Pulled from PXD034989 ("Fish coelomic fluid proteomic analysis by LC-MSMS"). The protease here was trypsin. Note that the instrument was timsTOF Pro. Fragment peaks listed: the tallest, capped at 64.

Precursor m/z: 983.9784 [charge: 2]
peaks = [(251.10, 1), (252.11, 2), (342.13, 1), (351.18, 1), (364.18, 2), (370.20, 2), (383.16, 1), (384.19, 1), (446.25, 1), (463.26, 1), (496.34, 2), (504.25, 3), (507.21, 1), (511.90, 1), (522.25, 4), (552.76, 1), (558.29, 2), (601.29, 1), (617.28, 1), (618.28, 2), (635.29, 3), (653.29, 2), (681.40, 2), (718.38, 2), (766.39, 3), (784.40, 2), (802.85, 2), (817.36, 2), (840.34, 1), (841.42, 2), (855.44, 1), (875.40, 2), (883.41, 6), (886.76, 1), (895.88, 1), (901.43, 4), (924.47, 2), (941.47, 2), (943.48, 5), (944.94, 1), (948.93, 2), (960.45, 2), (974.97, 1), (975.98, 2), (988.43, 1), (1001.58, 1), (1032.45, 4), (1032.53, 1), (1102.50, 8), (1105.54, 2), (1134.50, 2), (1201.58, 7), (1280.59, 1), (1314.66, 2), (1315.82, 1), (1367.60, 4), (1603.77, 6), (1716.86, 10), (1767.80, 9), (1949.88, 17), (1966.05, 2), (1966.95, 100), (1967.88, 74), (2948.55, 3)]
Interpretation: SYLGTMLVC(+57.02)TC(+57.02)HGVAGIK
Reliability: strong, 90%
Alternatives: none
Formula: C84H139N23O25S3; Error: -2.6 ppm; Cleavages seen: 8 of 17; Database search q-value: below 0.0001; Neutral mass: 1965.942 Da
Peak assignments: 681.40: y7, 841.42: y8, 1102.50: y10, 1201.58: y11, 601.29: y11(2+), 1314.66: y12, 1603.77: y15, 1716.86: y16, 251.10: b2, 364.18: b3, 522.25: b5, 653.29: b6, 766.39: b7, 924.47: y9-H2O, 504.25: b5-H2O, 635.29: b6-H2O, 974.97: p-H2O(2+), 1966.95: p